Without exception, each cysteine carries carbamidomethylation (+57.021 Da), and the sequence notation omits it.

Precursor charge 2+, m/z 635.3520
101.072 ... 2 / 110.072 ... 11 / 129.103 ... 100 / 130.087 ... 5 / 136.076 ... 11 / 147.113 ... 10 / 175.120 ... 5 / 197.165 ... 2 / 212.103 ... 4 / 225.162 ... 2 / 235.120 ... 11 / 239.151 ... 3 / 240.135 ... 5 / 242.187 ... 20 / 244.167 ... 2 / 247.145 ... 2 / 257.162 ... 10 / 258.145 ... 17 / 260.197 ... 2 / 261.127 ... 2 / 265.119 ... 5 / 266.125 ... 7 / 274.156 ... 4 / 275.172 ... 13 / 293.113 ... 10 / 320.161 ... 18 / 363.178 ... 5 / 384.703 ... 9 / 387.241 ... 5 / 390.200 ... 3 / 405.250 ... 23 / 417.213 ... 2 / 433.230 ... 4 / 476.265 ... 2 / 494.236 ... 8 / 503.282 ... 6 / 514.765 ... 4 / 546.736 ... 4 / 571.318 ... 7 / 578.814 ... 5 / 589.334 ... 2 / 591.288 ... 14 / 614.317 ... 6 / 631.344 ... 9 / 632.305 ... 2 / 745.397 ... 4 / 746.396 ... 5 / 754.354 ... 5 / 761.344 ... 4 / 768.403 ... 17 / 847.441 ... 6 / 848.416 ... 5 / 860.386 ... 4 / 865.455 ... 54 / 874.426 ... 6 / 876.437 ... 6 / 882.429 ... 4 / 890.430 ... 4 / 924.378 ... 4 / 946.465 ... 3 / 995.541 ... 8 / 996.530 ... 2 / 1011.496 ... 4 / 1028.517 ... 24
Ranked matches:
#1 IKYPHQLDQK (99%)
PTMs: none
Chemical formula: C58H92N16O16
Calculated monoisotopic mass: 1268.6877 Da
Mass error: +1.4 ppm
Share of listed intensity explained: 76%
Organism: Homo sapiens
Measured neutral mass: 1268.689 Da
Peak identities:
129.10  y1-H2O
865.46  y7
1028.52  y8
405.25  b3
242.19  b2
768.40  y6
258.15  y2-NH3
591.29  internal-PHQLD
275.17  y2
235.12  internal-PH
136.08  imm(Y)
110.07  imm(H)
147.11  y1
257.16  y2-H2O
631.34  y5
384.70  y6^2
494.24  internal-HQLD
995.54  b8
266.13  internal-HQ
503.28  y4
614.32  y5-NH3
847.44  y7-H2O
387.24  b3-H2O
578.81  y9^2
130.09  y1-NH3
363.18  internal-PHQ
1011.50  y8-NH3
514.77  y8^2
433.23  y7^2
390.20  y3
101.07  imm(Q)
225.16  b2-NH3
476.27  internal-PHQL

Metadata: The sample was taken from Homo sapiens. Experimental condition: material: cell line; strain: PEO1. Peptides were generated by digestion with trypsin. Tandem mass spectra were obtained by HCD.